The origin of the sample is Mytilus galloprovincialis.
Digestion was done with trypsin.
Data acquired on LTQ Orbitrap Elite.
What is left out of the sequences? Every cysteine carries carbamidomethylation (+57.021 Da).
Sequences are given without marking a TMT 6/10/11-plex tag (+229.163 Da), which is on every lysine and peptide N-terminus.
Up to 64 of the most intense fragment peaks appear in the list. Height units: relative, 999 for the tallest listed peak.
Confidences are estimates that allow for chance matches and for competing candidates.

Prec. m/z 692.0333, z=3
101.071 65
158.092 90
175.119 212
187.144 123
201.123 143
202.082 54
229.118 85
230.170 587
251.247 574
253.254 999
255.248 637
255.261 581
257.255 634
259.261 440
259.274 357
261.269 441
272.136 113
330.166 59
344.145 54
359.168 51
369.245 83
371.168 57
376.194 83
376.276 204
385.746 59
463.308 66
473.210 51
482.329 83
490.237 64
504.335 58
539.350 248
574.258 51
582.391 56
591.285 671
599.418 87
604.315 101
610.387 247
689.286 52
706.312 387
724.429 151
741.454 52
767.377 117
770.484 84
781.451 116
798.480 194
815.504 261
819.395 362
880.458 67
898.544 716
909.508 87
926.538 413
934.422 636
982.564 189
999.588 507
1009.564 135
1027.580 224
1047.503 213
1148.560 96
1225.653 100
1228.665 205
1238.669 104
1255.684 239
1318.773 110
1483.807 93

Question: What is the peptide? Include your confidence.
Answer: {"RIGANGQTIDIDTNSNR": "99%"}

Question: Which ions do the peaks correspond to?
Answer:
175.12: y1 +R
376.19: y3 +SN
490.24: y4 +N
591.29: y5 +T
706.31: y6 +D
819.40: y7 +I
934.42: y8 +D
1047.50: y9 +I
1148.56: y10 +T
741.45: b5
798.48: b6 +G
926.54: b7 +Q
1027.58: b8 +T
1255.68: b10 +ID
1483.81: b12 +ID
158.09: y1-NH3
272.14: y2-NH3
359.17: y3-NH3
473.21: y4-NH3
574.26: y5-NH3
689.29: y6-NH3
482.33: b2-NH3
539.35: b3-NH3
610.39: b4-NH3
724.43: b5-NH3
781.45: b6-NH3
909.51: b7-NH3
1238.67: b10-NH3
770.48: a6
898.54: a7
999.59: a8
330.17: internal TID
344.15: internal DID
371.17: internal ANGQ
101.07: Imm-Q
230.17: cleaved tag

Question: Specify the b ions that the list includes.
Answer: b5, b6, b7, b8, b10 and b12.

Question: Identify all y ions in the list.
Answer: y1, y3, y4, y5, y6, y7, y8, y9 and y10.